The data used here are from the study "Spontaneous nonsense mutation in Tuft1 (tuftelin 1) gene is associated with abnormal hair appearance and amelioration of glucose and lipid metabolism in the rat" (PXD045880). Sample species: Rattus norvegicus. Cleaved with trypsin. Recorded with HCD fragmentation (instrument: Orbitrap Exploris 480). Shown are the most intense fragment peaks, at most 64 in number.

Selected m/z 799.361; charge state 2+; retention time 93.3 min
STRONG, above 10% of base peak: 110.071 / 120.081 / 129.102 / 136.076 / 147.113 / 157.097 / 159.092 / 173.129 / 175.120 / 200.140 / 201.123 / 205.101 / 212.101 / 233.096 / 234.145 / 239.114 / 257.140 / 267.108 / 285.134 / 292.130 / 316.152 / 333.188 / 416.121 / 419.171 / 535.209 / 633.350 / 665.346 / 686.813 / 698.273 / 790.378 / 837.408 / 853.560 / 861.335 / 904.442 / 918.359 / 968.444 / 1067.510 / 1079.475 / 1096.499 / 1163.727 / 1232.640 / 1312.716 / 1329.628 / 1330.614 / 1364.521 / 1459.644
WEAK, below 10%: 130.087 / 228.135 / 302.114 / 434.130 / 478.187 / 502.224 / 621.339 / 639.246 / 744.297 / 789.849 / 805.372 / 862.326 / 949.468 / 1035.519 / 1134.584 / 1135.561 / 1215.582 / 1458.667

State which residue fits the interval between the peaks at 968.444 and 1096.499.
Between the peaks lies a gap of 128.055, matching glutamine (Q), for which the residue mass is 128.059.

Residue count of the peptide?
Number of residues: 13.

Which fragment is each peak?
147.11 [y1 +K]; 234.15 [y2 +S]; 837.41 [y7]; 968.44 [y8 +M]; 1096.50 [y9 +Q]; 201.12 [b2 +SL]; 316.15 [b3 +D]; 502.22 [b4 +W]; 129.10 [y1-H2O]; 130.09 [y1-NH3]; 904.44 [y8-CH4SO]; 1079.48 [y9-NH3]; 744.30 [b6-NH3]; 173.13 [a2]; 159.09 [immonium W]

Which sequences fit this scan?
SLDWQMDM(ox)DLLSK
Match confidence: high

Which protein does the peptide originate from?
26S proteasome non-ATPase regulatory subunit 6 (Psmd6, Q6PCT9), residues 60 to 72.

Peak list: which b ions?
b2, b3 and b4.

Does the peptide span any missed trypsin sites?
None present.